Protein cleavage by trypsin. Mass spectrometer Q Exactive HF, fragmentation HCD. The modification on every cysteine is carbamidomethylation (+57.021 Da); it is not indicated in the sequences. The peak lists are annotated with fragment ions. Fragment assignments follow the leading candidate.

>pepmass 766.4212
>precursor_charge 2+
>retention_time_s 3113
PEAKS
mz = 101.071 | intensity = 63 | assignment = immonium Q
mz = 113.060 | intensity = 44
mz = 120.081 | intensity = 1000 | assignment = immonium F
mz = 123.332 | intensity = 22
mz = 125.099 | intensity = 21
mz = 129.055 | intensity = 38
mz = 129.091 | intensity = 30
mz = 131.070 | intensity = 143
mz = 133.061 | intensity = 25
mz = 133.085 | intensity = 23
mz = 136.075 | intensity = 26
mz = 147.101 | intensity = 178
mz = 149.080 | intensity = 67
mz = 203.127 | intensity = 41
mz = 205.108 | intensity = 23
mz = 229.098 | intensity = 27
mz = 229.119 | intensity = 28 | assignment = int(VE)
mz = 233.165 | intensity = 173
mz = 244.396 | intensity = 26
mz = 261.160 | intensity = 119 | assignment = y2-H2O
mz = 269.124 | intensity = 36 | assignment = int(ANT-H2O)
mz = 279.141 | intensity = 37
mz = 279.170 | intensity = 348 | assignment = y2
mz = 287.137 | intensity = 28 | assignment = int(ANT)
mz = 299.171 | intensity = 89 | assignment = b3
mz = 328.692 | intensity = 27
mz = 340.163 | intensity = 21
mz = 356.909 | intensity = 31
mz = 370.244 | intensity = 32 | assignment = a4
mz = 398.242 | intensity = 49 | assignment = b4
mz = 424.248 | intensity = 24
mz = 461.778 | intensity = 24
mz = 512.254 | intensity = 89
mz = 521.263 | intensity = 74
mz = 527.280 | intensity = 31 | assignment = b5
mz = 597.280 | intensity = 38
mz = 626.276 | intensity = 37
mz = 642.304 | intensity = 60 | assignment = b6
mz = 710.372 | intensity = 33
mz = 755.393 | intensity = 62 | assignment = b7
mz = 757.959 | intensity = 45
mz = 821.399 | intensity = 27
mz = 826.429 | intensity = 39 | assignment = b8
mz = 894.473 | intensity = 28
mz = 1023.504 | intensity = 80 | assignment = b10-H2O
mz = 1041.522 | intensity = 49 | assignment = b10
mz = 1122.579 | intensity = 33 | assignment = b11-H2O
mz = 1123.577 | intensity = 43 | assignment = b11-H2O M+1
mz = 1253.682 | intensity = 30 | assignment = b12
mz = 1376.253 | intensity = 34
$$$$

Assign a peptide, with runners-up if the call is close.
LGQVEDIANTVLFL 99%

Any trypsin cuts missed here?
None.

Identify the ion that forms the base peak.
Peak m/z 120.081 -> immonium F: the immonium ion of phenylalanine.

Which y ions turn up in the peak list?
y2.